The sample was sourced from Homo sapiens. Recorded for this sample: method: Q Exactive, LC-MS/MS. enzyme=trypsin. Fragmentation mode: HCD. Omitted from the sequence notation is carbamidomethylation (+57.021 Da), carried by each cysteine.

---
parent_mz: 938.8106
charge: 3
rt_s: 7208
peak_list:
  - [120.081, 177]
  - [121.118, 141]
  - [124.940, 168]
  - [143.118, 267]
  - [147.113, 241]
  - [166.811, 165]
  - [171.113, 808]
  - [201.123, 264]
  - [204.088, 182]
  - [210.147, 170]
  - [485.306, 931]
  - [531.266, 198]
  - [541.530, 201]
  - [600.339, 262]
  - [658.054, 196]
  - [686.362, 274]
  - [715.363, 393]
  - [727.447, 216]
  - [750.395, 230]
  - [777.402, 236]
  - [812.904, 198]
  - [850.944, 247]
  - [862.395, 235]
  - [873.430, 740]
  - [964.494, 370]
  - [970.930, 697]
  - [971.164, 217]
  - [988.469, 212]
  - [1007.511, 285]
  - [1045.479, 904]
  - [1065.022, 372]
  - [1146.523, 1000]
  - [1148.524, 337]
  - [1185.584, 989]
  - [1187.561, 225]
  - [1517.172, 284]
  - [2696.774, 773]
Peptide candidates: {"GIIDSTVSDQRQVVAVTGDGTN[+0.9840]DGPALK": 0.90}
Modified residues: deamidation on N22 | Chemical formula: C117H196N34O46 | Calculated mass: 2813.4043 Da | Error: +2.0 ppm | Matched intensity: 50% | Protein match: Plasma membrane calcium-transporting ATPase 1 (ATP2B1, P20020) | Location: 779-806 | Taxon: Homo sapiens | Neutral mass: 2813.410 Da | Order taken from the database: G1-I2, I3-V7, S8-V16, G20-T21, G24-L27
Explained peaks: {"y12": 1146.523, "y5": 485.306, "y11": 1045.479, "b2": 171.113, "y9": 873.430, "y7": 715.363, "y21^2": 1065.022, "b7": 686.362, "a2": 143.118, "internal TV": 201.123, "y6": 600.339, "y1": 147.113, "y10": 988.469, "y17-H2O^2": 812.904}